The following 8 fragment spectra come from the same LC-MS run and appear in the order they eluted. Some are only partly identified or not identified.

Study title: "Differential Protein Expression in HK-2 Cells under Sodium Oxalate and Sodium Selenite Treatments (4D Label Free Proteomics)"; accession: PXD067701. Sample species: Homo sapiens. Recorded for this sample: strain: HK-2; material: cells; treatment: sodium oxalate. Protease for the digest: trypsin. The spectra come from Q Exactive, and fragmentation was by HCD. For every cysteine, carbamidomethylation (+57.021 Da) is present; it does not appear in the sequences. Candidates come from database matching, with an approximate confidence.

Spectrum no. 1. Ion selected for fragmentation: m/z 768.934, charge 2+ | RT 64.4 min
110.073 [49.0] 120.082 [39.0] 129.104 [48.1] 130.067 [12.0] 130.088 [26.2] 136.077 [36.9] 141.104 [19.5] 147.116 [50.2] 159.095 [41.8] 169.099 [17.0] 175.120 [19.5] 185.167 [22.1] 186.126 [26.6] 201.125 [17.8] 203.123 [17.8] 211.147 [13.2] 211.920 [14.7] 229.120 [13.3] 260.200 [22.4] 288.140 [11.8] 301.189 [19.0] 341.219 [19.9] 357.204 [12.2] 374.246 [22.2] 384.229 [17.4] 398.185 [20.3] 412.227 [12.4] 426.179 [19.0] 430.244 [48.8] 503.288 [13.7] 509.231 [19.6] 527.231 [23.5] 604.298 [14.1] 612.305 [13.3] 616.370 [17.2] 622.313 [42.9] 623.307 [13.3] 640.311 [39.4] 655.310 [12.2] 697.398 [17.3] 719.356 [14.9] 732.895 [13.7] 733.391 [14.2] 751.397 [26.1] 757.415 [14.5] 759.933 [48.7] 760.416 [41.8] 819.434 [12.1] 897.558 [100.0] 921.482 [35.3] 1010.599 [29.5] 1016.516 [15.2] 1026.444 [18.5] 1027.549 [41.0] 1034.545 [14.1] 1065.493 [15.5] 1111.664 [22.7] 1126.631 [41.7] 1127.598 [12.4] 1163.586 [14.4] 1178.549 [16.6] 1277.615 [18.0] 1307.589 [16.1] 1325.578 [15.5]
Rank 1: GSGSHTLPALLENLK
Confidence: almost certain
Other contenders: nothing close
Modified residues: none | Bond coverage: 8 of 14 | Precursor neutral mass: 1535.853 Da | Order taken from the database: G1-H5, P8-L10
Fragment annotation:
110.073 [49.0](immonium H) 120.082 [39.0](?) 129.104 [48.1](y1-H2O) 130.067 [12.0](?) 130.088 [26.2](y1-NH3) 136.077 [36.9](?) 141.104 [19.5](?) 147.116 [50.2](y1) 159.095 [41.8](?) 169.099 [17.0](?) 175.120 [19.5](?) 185.167 [22.1](?) 186.126 [26.6](?) 201.125 [17.8](?) 203.123 [17.8](?) 211.147 [13.2](?) 211.920 [14.7](?) 229.120 [13.3](?) 260.200 [22.4](y2) 288.140 [11.8](?) 301.189 [19.0](?) 341.219 [19.9](?) 357.204 [12.2](?) 374.246 [22.2](y3) 384.229 [17.4](?) 398.185 [20.3](a5) 412.227 [12.4](?) 426.179 [19.0](b5) 430.244 [48.8](?) 503.288 [13.7](y4) 509.231 [19.6](?) 527.231 [23.5](b6) 604.298 [14.1](?) 612.305 [13.3](?) 616.370 [17.2](y5) 622.313 [42.9](?) 623.307 [13.3](?) 640.311 [39.4](b7) 655.310 [12.2](?) 697.398 [17.3](?) 719.356 [14.9](b8-H2O) 732.895 [13.7](?) 733.391 [14.2](?) 751.397 [26.1](?) 757.415 [14.5](?) 759.933 [48.7](precursor-H2O++) 760.416 [41.8](precursor-NH3++) 819.434 [12.1](?) 897.558 [100.0](y8) 921.482 [35.3](b10) 1010.599 [29.5](?) 1016.516 [15.2](?) 1026.444 [18.5](?) 1027.549 [41.0](?) 1034.545 [14.1](b11) 1065.493 [15.5](?) 1111.664 [22.7](y10) 1126.631 [41.7](?) 1127.598 [12.4](?) 1163.586 [14.4](b12) 1178.549 [16.6](?) 1277.615 [18.0](?) 1307.589 [16.1](?) 1325.578 [15.5](?)

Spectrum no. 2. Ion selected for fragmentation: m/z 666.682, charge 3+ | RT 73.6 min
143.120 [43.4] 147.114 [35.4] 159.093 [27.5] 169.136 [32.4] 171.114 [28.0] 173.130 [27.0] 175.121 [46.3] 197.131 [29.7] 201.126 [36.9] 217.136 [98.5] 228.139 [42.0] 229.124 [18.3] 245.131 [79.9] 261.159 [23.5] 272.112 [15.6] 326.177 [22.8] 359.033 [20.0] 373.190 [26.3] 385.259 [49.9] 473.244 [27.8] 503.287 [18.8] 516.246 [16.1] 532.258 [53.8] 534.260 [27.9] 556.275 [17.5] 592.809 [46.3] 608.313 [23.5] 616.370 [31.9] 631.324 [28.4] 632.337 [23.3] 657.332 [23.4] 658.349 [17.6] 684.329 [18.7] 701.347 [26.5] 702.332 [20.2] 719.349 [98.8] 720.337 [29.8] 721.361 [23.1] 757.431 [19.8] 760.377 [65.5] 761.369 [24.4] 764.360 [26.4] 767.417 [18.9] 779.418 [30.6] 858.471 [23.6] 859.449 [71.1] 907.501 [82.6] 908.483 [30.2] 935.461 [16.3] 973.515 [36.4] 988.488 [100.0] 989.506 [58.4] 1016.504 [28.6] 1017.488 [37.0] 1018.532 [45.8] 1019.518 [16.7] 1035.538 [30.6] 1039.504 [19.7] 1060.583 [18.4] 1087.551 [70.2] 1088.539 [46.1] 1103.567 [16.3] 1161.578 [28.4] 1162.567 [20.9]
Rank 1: YPSSVGQPFQGAYLEINK
Confidence: almost certain
Other contenders: nothing close
Modified residues: none | Bond coverage: 9 of 17 | Precursor neutral mass: 1997.024 Da | Order taken from the database: Y1-V5, G6-Q7, P8-F9, G11-A12, E15-I16
Fragment annotation:
143.120 [43.4](?) 147.114 [35.4](y1) 159.093 [27.5](?) 169.136 [32.4](?) 171.114 [28.0](?) 173.130 [27.0](?) 175.121 [46.3](?) 197.131 [29.7](?) 201.126 [36.9](?) 217.136 [98.5](?) 228.139 [42.0](?) 229.124 [18.3](?) 245.131 [79.9](?) 261.159 [23.5](y2) 272.112 [15.6](?) 326.177 [22.8](?) 359.033 [20.0](?) 373.190 [26.3](internal-QPF) 385.259 [49.9](?) 473.244 [27.8](?) 503.287 [18.8](y4) 516.246 [16.1](b5-H2O) 532.258 [53.8](?) 534.260 [27.9](b5) 556.275 [17.5](internal-PSSVGQ) 592.809 [46.3](?) 608.313 [23.5](?) 616.370 [31.9](y5) 631.324 [28.4](y11-H2O++) 632.337 [23.3](?) 657.332 [23.4](?) 658.349 [17.6](?) 684.329 [18.7](?) 701.347 [26.5](?) 702.332 [20.2](?) 719.349 [98.8](b7) 720.337 [29.8](?) 721.361 [23.1](?) 757.431 [19.8](?) 760.377 [65.5](?) 761.369 [24.4](?) 764.360 [26.4](?) 767.417 [18.9](?) 779.418 [30.6](y6) 858.471 [23.6](?) 859.449 [71.1](?) 907.501 [82.6](y8) 908.483 [30.2](?) 935.461 [16.3](?) 973.515 [36.4](?) 988.488 [100.0](?) 989.506 [58.4](?) 1016.504 [28.6](?) 1017.488 [37.0](?) 1018.532 [45.8](y9-NH3) 1019.518 [16.7](?) 1035.538 [30.6](y9) 1039.504 [19.7](?) 1060.583 [18.4](?) 1087.551 [70.2](?) 1088.539 [46.1](?) 1103.567 [16.3](?) 1161.578 [28.4](?) 1162.567 [20.9](?)

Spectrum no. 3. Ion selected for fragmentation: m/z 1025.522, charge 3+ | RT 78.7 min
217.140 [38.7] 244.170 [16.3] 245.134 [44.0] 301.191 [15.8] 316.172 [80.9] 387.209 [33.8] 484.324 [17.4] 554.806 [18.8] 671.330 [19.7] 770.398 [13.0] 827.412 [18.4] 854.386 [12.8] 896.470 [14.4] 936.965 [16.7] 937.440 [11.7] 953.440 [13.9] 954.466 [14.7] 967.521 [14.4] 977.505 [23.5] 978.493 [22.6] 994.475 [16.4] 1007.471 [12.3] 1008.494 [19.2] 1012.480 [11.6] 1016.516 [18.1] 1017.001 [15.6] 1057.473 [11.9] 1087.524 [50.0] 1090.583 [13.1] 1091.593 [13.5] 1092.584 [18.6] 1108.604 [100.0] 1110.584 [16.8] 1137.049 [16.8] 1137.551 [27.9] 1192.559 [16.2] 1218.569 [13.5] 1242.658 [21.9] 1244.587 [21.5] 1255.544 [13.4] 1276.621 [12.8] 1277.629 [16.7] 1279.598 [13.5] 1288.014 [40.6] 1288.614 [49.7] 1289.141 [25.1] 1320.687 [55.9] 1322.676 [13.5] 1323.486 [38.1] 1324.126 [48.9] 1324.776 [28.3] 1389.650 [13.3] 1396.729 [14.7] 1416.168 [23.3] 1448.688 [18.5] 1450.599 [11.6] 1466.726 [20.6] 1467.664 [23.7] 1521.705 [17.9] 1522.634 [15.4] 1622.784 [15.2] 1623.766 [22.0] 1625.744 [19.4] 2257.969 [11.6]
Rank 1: IMALASSQVGEDSLSHQPDPAIGVHLMDR
Confidence: highly likely
Other contenders: nothing close
Modified residues: none | Bond coverage: 11 of 28 | Precursor neutral mass: 3073.544 Da | Order taken from the database: I1-M2, L4-S6, S7-Q8, V9-E11, S13-Q17, P18-D19, P20-I22, H25-R29
Fragment annotation:
217.140 [38.7](a2) 244.170 [16.3](?) 245.134 [44.0](b2) 301.191 [15.8](?) 316.172 [80.9](b3) 387.209 [33.8](internal-MALA) 484.324 [17.4](?) 554.806 [18.8](y10++) 671.330 [19.7](y5) 770.398 [13.0](y6) 827.412 [18.4](y7) 854.386 [12.8](?) 896.470 [14.4](?) 936.965 [16.7](y17++) 937.440 [11.7](?) 953.440 [13.9](?) 954.466 [14.7](?) 967.521 [14.4](?) 977.505 [23.5](?) 978.493 [22.6](?) 994.475 [16.4](y18++) 1007.471 [12.3](?) 1008.494 [19.2](?) 1012.480 [11.6](?) 1016.516 [18.1](?) 1017.001 [15.6](?) 1057.473 [11.9](?) 1087.524 [50.0](b11) 1090.583 [13.1](y10-H2O) 1091.593 [13.5](y10-H2O isotope) 1092.584 [18.6](?) 1108.604 [100.0](y10) 1110.584 [16.8](?) 1137.049 [16.8](y21++) 1137.551 [27.9](y21++ isotope) 1192.559 [16.2](y22-NH3++) 1218.569 [13.5](?) 1242.658 [21.9](?) 1244.587 [21.5](y23++) 1255.544 [13.4](?) 1276.621 [12.8](?) 1277.629 [16.7](?) 1279.598 [13.5](y24-NH3++) 1288.014 [40.6](?) 1288.614 [49.7](?) 1289.141 [25.1](?) 1320.687 [55.9](y12) 1322.676 [13.5](?) 1323.486 [38.1](?) 1324.126 [48.9](?) 1324.776 [28.3](?) 1389.650 [13.3](?) 1396.729 [14.7](?) 1416.168 [23.3](?) 1448.688 [18.5](?) 1450.599 [11.6](?) 1466.726 [20.6](?) 1467.664 [23.7](?) 1521.705 [17.9](?) 1522.634 [15.4](?) 1622.784 [15.2](?) 1623.766 [22.0](?) 1625.744 [19.4](?) 2257.969 [11.6](?)

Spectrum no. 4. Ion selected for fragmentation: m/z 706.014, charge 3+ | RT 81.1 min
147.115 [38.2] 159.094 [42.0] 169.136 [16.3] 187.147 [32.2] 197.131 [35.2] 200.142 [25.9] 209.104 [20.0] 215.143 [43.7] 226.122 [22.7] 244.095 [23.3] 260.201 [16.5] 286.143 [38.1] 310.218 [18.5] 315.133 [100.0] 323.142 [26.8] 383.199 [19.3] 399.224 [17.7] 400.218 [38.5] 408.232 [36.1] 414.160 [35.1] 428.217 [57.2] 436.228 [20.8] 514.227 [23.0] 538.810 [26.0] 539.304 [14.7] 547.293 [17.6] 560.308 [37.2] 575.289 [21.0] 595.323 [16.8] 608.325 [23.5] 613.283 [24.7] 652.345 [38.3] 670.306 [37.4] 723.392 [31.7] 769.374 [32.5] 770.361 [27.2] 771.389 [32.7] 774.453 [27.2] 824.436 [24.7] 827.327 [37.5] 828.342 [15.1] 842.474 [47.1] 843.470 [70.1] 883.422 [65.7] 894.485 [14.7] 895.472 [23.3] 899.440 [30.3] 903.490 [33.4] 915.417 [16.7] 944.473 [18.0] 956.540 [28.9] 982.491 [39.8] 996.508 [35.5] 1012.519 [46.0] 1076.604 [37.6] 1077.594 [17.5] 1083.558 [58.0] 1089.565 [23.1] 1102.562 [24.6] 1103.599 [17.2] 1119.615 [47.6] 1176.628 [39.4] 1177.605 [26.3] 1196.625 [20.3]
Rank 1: DDDKTDHLSWEWNLTIK
Confidence: almost certain
Other contenders: nothing close
Modified residues: none | Bond coverage: 8 of 16 | Precursor neutral mass: 2115.020 Da | Order taken from the database: D1-T5, D6-H7, W12-T15
Fragment annotation:
147.115 [38.2](y1) 159.094 [42.0](immonium W) 169.136 [16.3](?) 187.147 [32.2](?) 197.131 [35.2](?) 200.142 [25.9](?) 209.104 [20.0](?) 215.143 [43.7](?) 226.122 [22.7](?) 244.095 [23.3](?) 260.201 [16.5](y2) 286.143 [38.1](?) 310.218 [18.5](?) 315.133 [100.0](?) 323.142 [26.8](?) 383.199 [19.3](?) 399.224 [17.7](?) 400.218 [38.5](?) 408.232 [36.1](?) 414.160 [35.1](b7++) 428.217 [57.2](?) 436.228 [20.8](?) 514.227 [23.0](b9++) 538.810 [26.0](?) 539.304 [14.7](?) 547.293 [17.6](?) 560.308 [37.2](?) 575.289 [21.0](?) 595.323 [16.8](?) 608.325 [23.5](?) 613.283 [24.7](?) 652.345 [38.3](?) 670.306 [37.4](?) 723.392 [31.7](?) 769.374 [32.5](?) 770.361 [27.2](?) 771.389 [32.7](y12++) 774.453 [27.2](y6) 824.436 [24.7](?) 827.327 [37.5](b7) 828.342 [15.1](?) 842.474 [47.1](?) 843.470 [70.1](?) 883.422 [65.7](?) 894.485 [14.7](?) 895.472 [23.3](?) 899.440 [30.3](?) 903.490 [33.4](y7) 915.417 [16.7](?) 944.473 [18.0](?) 956.540 [28.9](?) 982.491 [39.8](?) 996.508 [35.5](?) 1012.519 [46.0](?) 1076.604 [37.6](?) 1077.594 [17.5](?) 1083.558 [58.0](?) 1089.565 [23.1](y8) 1102.562 [24.6](?) 1103.599 [17.2](?) 1119.615 [47.6](?) 1176.628 [39.4](y9) 1177.605 [26.3](?) 1196.625 [20.3](?)

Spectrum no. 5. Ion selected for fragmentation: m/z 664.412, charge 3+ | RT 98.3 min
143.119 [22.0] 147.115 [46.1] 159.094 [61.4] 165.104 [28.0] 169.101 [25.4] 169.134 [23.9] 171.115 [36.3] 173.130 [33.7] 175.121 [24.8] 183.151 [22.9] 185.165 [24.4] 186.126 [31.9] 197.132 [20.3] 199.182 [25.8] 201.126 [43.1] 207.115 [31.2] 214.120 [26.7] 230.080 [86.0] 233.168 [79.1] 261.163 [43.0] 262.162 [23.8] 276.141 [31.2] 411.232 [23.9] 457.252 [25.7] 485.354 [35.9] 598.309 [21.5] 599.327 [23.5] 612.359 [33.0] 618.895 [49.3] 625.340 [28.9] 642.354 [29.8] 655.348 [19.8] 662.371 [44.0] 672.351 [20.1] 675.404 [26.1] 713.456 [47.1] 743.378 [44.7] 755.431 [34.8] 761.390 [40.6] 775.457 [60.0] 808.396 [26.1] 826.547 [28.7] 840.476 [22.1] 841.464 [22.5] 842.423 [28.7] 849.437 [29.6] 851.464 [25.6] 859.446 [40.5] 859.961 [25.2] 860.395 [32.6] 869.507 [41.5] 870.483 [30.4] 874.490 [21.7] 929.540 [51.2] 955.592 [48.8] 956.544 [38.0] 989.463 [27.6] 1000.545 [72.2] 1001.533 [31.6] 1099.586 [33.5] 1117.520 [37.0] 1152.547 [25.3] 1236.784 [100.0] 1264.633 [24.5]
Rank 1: VASK(+43.01)NVIPALELVEPIKK
Confidence: less likely
Other contenders: nothing close
Precursor neutral mass: 1990.214 Da
Fragment annotation:
143.119 [22.0](a2) 147.115 [46.1](y1) 159.094 [61.4](?) 165.104 [28.0](?) 169.101 [25.4](?) 169.134 [23.9](?) 171.115 [36.3](b2) 173.130 [33.7](?) 175.121 [24.8](?) 183.151 [22.9](?) 185.165 [24.4](?) 186.126 [31.9](?) 197.132 [20.3](?) 199.182 [25.8](?) 201.126 [43.1](?) 207.115 [31.2](?) 214.120 [26.7](?) 230.080 [86.0](?) 233.168 [79.1](?) 261.163 [43.0](?) 262.162 [23.8](?) 276.141 [31.2](?) 411.232 [23.9](b4-H2O) 457.252 [25.7](?) 485.354 [35.9](y4) 598.309 [21.5](?) 599.327 [23.5](?) 612.359 [33.0](?) 618.895 [49.3](y11++) 625.340 [28.9](b6-NH3) 642.354 [29.8](b6) 655.348 [19.8](?) 662.371 [44.0](?) 672.351 [20.1](?) 675.404 [26.1](?) 713.456 [47.1](y6) 743.378 [44.7](?) 755.431 [34.8](b7) 761.390 [40.6](?) 775.457 [60.0](?) 808.396 [26.1](?) 826.547 [28.7](y7) 840.476 [22.1](?) 841.464 [22.5](?) 842.423 [28.7](?) 849.437 [29.6](?) 851.464 [25.6](?) 859.446 [40.5](?) 859.961 [25.2](?) 860.395 [32.6](?) 869.507 [41.5](?) 870.483 [30.4](?) 874.490 [21.7](?) 929.540 [51.2](?) 955.592 [48.8](y8) 956.544 [38.0](?) 989.463 [27.6](?) 1000.545 [72.2](?) 1001.533 [31.6](?) 1099.586 [33.5](?) 1117.520 [37.0](?) 1152.547 [25.3](?) 1236.784 [100.0](y11) 1264.633 [24.5](?)

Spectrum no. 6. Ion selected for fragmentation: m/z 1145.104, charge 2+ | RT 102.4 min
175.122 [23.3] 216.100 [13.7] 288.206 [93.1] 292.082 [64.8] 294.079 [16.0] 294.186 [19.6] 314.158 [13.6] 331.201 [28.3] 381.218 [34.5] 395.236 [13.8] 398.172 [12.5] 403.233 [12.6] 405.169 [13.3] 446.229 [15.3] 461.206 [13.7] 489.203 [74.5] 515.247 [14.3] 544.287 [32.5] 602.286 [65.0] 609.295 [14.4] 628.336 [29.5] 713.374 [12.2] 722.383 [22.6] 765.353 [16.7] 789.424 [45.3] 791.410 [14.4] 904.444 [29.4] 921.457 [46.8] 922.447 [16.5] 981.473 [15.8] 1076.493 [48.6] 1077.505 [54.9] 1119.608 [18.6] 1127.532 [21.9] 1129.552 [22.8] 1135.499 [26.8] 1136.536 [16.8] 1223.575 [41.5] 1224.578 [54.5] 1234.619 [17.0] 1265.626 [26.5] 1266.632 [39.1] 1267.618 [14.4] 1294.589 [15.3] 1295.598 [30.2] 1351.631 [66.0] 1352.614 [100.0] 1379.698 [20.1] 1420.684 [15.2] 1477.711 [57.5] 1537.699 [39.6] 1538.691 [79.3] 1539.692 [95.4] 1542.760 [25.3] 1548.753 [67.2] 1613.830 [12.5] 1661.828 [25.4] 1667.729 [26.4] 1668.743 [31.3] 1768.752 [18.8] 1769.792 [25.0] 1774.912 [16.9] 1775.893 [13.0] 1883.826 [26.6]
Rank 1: GDVSGVLIAGGEN(+0.98)GNIILYDPSK
Confidence: almost certain
Other contenders: nothing close
Modified residues: deamidation on N13 | Bond coverage: 11 of 22 | Precursor neutral mass: 2288.193 Da | Order taken from the database: G1-V6, G11-E12, G14-I17, P21-K23
Fragment annotation:
175.122 [23.3](?) 216.100 [13.7](?) 288.206 [93.1](?) 292.082 [64.8](?) 294.079 [16.0](?) 294.186 [19.6](?) 314.158 [13.6](?) 331.201 [28.3](y3) 381.218 [34.5](?) 395.236 [13.8](?) 398.172 [12.5](b5-H2O) 403.233 [12.6](?) 405.169 [13.3](?) 446.229 [15.3](y4) 461.206 [13.7](?) 489.203 [74.5](?) 515.247 [14.3](b6) 544.287 [32.5](?) 602.286 [65.0](?) 609.295 [14.4](y5) 628.336 [29.5](b7) 713.374 [12.2](?) 722.383 [22.6](y6) 765.353 [16.7](?) 789.424 [45.3](?) 791.410 [14.4](?) 904.444 [29.4](?) 921.457 [46.8](?) 922.447 [16.5](?) 981.473 [15.8](?) 1076.493 [48.6](?) 1077.505 [54.9](?) 1119.608 [18.6](y10) 1127.532 [21.9](?) 1129.552 [22.8](?) 1135.499 [26.8](?) 1136.536 [16.8](?) 1223.575 [41.5](?) 1224.578 [54.5](?) 1234.619 [17.0](y11) 1265.626 [26.5](?) 1266.632 [39.1](?) 1267.618 [14.4](?) 1294.589 [15.3](?) 1295.598 [30.2](?) 1351.631 [66.0](?) 1352.614 [100.0](?) 1379.698 [20.1](?) 1420.684 [15.2](y13) 1477.711 [57.5](y14) 1537.699 [39.6](?) 1538.691 [79.3](?) 1539.692 [95.4](?) 1542.760 [25.3](?) 1548.753 [67.2](y15) 1613.830 [12.5](?) 1661.828 [25.4](y16) 1667.729 [26.4](?) 1668.743 [31.3](?) 1768.752 [18.8](?) 1769.792 [25.0](?) 1774.912 [16.9](y17) 1775.893 [13.0](?) 1883.826 [26.6](?)

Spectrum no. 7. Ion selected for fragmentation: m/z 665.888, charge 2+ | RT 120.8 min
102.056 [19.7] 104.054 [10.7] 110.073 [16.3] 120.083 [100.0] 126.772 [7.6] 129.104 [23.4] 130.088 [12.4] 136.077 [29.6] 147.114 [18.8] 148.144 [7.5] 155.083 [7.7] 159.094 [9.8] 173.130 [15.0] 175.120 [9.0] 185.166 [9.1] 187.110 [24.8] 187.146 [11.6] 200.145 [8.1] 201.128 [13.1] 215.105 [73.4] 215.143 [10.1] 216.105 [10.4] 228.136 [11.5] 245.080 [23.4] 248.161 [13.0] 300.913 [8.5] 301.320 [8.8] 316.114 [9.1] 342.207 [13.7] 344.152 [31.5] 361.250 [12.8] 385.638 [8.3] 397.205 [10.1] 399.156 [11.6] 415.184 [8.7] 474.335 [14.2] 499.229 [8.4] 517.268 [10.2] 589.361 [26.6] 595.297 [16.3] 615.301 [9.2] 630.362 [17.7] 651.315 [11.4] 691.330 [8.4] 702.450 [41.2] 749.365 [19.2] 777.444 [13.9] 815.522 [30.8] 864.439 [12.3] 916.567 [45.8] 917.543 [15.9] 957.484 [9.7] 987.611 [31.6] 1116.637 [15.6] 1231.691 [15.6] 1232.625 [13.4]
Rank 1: VDEATIIDILTK
Confidence: almost certain
Other contenders: nothing close
Modified residues: none | Bond coverage: 11 of 11 | Precursor neutral mass: 1329.761 Da | Order taken from the database: none
Fragment annotation:
102.056 [19.7](immonium E) 104.054 [10.7](?) 110.073 [16.3](?) 120.083 [100.0](?) 126.772 [7.6](?) 129.104 [23.4](y1-H2O) 130.088 [12.4](y1-NH3) 136.077 [29.6](?) 147.114 [18.8](y1) 148.144 [7.5](?) 155.083 [7.7](?) 159.094 [9.8](?) 173.130 [15.0](?) 175.120 [9.0](?) 185.166 [9.1](?) 187.110 [24.8](a2) 187.146 [11.6](?) 200.145 [8.1](?) 201.128 [13.1](?) 215.105 [73.4](b2) 215.143 [10.1](?) 216.105 [10.4](?) 228.136 [11.5](?) 245.080 [23.4](?) 248.161 [13.0](y2) 300.913 [8.5](?) 301.320 [8.8](?) 316.114 [9.1](internal-DEA) 342.207 [13.7](internal-IID) 344.152 [31.5](b3) 361.250 [12.8](y3) 385.638 [8.3](?) 397.205 [10.1](?) 399.156 [11.6](?) 415.184 [8.7](b4) 474.335 [14.2](y4) 499.229 [8.4](?) 517.268 [10.2](?) 589.361 [26.6](y5) 595.297 [16.3](?) 615.301 [9.2](?) 630.362 [17.7](?) 651.315 [11.4](?) 691.330 [8.4](?) 702.450 [41.2](y6) 749.365 [19.2](?) 777.444 [13.9](?) 815.522 [30.8](y7) 864.439 [12.3](?) 916.567 [45.8](y8) 917.543 [15.9](?) 957.484 [9.7](?) 987.611 [31.6](y9) 1116.637 [15.6](y10) 1231.691 [15.6](y11) 1232.625 [13.4](?)

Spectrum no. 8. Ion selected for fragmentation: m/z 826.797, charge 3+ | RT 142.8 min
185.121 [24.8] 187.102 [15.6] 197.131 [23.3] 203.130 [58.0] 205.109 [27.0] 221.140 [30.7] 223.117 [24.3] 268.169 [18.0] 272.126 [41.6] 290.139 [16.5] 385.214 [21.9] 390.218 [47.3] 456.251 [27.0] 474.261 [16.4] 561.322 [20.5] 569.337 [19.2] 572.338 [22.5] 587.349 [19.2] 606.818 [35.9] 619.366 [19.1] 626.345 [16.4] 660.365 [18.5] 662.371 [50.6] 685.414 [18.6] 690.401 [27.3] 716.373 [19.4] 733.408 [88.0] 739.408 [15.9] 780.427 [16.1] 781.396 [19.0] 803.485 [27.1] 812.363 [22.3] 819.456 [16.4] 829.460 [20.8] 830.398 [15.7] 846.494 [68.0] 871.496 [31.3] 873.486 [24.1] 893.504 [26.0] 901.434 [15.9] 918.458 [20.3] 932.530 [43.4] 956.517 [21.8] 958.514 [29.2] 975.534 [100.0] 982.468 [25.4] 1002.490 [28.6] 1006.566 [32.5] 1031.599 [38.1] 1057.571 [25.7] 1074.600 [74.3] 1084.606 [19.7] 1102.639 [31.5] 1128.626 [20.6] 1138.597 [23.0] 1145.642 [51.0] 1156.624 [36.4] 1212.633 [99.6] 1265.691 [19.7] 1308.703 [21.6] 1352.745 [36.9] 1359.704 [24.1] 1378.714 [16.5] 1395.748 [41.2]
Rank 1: VPAPACALLLLFPLTAQHENFR
Confidence: highly likely
Other contenders: nothing close
Modified residues: only the fixed ones | Bond coverage: 11 of 21 | Precursor neutral mass: 2477.369 Da | Order taken from the database: V1-P2, A5-L8, P13-L14, Q17-R22
Fragment annotation:
185.121 [24.8](?) 187.102 [15.6](?) 197.131 [23.3](b2) 203.130 [58.0](?) 205.109 [27.0](?) 221.140 [30.7](?) 223.117 [24.3](?) 268.169 [18.0](b3) 272.126 [41.6](?) 290.139 [16.5](?) 385.214 [21.9](?) 390.218 [47.3](?) 456.251 [27.0](?) 474.261 [16.4](?) 561.322 [20.5](?) 569.337 [19.2](?) 572.338 [22.5](?) 587.349 [19.2](?) 606.818 [35.9](y10++) 619.366 [19.1](?) 626.345 [16.4](?) 660.365 [18.5](?) 662.371 [50.6](?) 685.414 [18.6](?) 690.401 [27.3](?) 716.373 [19.4](?) 733.408 [88.0](?) 739.408 [15.9](?) 780.427 [16.1](b8) 781.396 [19.0](?) 803.485 [27.1](?) 812.363 [22.3](?) 819.456 [16.4](?) 829.460 [20.8](?) 830.398 [15.7](y6) 846.494 [68.0](?) 871.496 [31.3](?) 873.486 [24.1](?) 893.504 [26.0](b9) 901.434 [15.9](y7) 918.458 [20.3](?) 932.530 [43.4](?) 956.517 [21.8](?) 958.514 [29.2](?) 975.534 [100.0](?) 982.468 [25.4](?) 1002.490 [28.6](y8) 1006.566 [32.5](b10) 1031.599 [38.1](?) 1057.571 [25.7](y18++) 1074.600 [74.3](?) 1084.606 [19.7](?) 1102.639 [31.5](?) 1128.626 [20.6](?) 1138.597 [23.0](?) 1145.642 [51.0](?) 1156.624 [36.4](?) 1212.633 [99.6](y10) 1265.691 [19.7](?) 1308.703 [21.6](?) 1352.745 [36.9](?) 1359.704 [24.1](y11) 1378.714 [16.5](?) 1395.748 [41.2](?)